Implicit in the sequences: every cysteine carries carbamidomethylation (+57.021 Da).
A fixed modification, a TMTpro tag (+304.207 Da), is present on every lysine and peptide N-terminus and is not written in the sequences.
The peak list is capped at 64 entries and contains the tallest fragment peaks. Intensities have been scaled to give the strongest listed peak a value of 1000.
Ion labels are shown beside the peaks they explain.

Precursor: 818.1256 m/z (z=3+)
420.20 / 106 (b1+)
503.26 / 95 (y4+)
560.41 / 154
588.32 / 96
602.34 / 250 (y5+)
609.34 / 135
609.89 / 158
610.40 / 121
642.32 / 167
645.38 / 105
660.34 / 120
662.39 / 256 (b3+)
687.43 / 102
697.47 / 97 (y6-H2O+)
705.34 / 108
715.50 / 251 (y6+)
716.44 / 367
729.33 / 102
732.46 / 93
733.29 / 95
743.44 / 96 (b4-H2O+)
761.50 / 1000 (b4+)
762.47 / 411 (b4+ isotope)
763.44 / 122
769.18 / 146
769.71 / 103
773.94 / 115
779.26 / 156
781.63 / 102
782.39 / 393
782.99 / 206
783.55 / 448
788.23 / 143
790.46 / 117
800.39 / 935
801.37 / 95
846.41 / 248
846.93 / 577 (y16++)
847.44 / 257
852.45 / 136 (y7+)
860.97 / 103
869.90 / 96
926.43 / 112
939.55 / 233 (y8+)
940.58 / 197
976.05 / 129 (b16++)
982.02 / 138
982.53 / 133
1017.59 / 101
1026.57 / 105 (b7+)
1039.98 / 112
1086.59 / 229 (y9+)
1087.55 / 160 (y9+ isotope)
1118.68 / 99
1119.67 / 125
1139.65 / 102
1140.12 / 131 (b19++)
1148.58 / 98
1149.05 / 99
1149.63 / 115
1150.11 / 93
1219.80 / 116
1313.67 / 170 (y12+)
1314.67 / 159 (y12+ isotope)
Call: DIEVPPALGGLFSHIVQAER
Conf.: 99%
Formula: C105[13C]7H179N27[15N]2O32 | Monoisotopic mass: 2451.3446 Da | Error: +4.2 ppm | Explained intensity: 38% | Protein's organism: Streptomyces formicae | Order not fixed by the main ion series: I2-E3, P5-A7, G9-L11, Q17-E19

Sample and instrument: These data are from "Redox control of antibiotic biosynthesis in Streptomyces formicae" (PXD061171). Biological source: Streptomyces formicae. Enzyme used for proteolysis: trypsin. How were the spectra acquired? On Orbitrap Eclipse, using CID. Low-resolution MS/MS; allow 0.5 m/z on fragment masses.